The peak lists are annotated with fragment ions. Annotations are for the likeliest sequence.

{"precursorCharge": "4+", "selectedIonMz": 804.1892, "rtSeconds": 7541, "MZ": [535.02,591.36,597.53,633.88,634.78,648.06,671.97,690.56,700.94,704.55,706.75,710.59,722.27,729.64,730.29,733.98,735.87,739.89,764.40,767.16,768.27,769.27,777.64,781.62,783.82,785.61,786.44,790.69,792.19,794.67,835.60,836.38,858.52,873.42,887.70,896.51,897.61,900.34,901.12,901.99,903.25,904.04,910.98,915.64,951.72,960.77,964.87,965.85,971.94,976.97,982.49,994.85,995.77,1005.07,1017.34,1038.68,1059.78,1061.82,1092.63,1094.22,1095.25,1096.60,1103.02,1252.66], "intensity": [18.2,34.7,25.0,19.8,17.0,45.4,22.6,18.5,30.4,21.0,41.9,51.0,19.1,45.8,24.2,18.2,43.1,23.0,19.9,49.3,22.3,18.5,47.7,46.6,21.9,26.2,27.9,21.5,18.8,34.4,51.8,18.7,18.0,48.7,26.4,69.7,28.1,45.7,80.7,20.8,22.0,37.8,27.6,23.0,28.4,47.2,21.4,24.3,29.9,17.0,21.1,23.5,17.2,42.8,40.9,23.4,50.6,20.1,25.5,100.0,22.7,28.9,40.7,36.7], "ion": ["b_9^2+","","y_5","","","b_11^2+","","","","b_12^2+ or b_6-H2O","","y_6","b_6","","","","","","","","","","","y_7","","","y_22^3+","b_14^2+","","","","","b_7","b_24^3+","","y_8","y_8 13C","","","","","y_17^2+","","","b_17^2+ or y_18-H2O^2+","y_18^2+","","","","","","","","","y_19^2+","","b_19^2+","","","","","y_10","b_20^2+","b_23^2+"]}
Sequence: IEQVHDK(+8)PLIILDGAHNSESIDALIDTIK(+8)
Estimated probability: 99%
Modifications: a heavy SILAC label on K7 and a heavy SILAC label on K29 | Formula: C129[13C]12H233N33[15N]4O47 | Calculated monoisotopic mass: 3212.7264 Da | Error: +0.4 ppm | Explained intensity: 37% | Taxon: Staphylococcus aureus | Precursor neutral mass: 3212.728 Da

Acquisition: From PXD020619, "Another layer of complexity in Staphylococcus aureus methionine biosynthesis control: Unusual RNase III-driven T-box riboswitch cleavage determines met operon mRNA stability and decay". organism=Staphylococcus aureus subsp. aureus str. Newman. Enzymatic digestion was performed using trypsin. Spectra were acquired by CID fragmentation. Fragments were measured at unit resolution, so match them within 0.5 m/z.